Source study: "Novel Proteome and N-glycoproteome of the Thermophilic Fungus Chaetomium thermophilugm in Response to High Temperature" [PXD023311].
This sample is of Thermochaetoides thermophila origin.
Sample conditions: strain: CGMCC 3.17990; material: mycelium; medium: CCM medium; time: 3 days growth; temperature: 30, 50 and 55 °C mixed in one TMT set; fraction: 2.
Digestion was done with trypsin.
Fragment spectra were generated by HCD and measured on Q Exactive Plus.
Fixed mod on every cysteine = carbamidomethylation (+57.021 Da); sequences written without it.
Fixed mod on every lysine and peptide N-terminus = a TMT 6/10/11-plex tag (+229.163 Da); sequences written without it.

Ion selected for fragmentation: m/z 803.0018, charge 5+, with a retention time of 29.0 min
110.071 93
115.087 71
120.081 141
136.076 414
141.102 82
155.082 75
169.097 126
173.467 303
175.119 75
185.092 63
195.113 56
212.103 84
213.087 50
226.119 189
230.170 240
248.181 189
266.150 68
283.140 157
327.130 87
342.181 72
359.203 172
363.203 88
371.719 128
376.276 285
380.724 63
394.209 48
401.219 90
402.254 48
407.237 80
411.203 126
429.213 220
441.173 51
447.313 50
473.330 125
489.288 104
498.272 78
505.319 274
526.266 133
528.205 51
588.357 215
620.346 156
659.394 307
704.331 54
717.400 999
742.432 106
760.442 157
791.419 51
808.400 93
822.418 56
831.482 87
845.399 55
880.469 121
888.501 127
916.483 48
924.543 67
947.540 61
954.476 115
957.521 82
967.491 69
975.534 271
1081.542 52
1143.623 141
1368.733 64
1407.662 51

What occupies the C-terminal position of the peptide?
Lysine, K.

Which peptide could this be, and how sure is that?
TASVATAGSPAPQPPFSPPPAYPGQPNDNSYPDEK 0.99

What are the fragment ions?
376.28,y1
505.32,y2
620.35,y3
717.40,y4
359.20,y4^2+
880.47,y5
967.49,y6
1081.54,y7
1407.66,y10
704.33,y10^2+
845.40,y13^2+
402.25,b2
489.29,b3
588.36,b4
659.39,b5
760.44,b6
831.48,b7
888.50,b8
975.53,b9
1143.62,b11
1368.73,b13
742.43,b6-H2O
957.52,b9-H2O
947.54,a9
141.10,PA-CO internal
155.08,PG internal
169.10,PA internal
185.09,SP internal
195.11,PP internal
212.10,PN internal
213.09,PD internal
226.12,PQ internal
266.15,PAP internal
283.14,PGQ internal
327.13,PND internal
342.18,PPF internal
363.20,PPPA internal
394.21,PAPQ internal
429.21,PPFS internal
441.17,PNDN internal
526.27,PPFSP internal
528.21,PNDNS internal
120.08,imm. F
136.08,imm. Y
230.17,tag ion

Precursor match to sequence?
By calculation the m/z is 803.0021, which means an error of -0.3 ppm.